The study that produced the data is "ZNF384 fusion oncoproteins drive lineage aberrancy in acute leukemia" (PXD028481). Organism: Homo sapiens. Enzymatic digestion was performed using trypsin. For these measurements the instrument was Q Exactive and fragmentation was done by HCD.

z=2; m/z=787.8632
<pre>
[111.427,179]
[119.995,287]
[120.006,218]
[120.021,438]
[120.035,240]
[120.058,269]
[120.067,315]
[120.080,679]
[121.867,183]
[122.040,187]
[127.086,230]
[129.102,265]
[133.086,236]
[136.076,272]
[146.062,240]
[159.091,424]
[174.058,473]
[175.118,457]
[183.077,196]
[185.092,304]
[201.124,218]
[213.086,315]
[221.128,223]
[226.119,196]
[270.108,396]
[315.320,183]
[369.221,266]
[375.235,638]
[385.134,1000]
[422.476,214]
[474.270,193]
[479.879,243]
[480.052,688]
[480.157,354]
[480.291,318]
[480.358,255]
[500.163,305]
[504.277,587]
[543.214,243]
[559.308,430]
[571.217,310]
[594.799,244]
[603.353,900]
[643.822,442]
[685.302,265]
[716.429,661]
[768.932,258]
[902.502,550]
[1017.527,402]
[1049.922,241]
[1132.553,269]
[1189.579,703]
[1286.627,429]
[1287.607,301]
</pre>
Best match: [Acetyl]-MDPGDDWLVESLR [almost certain, 99%]
Modifications: acetylation on the N-terminus; Monoisotopic mass: 1573.7083 Da; Precursor mass error: +2.3 ppm; Share of listed intensity explained: 46%; Backbone bonds with an ion: 11 of 12; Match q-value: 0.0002; Protein match: Integrator complex assembly factor WDR73 (WDR73, Q6P4I2); Residues: 1-13; Organism: Homo sapiens; Precursor neutral mass: 1573.712 Da
Fragment assignments: 146.062 a1 | 159.091 imm. W | 174.058 b1 | 175.118 y1 | 270.108 internal DPG | 375.235 y3 | 385.134 internal DPGD | 504.277 y4 | 571.217 internal PGDDW | 603.353 y5 | 643.822 y11^2 | 716.429 y6 | 902.502 y7 | 1017.527 y8 | 1132.553 y9 | 1189.579 y10 | 1286.627 y11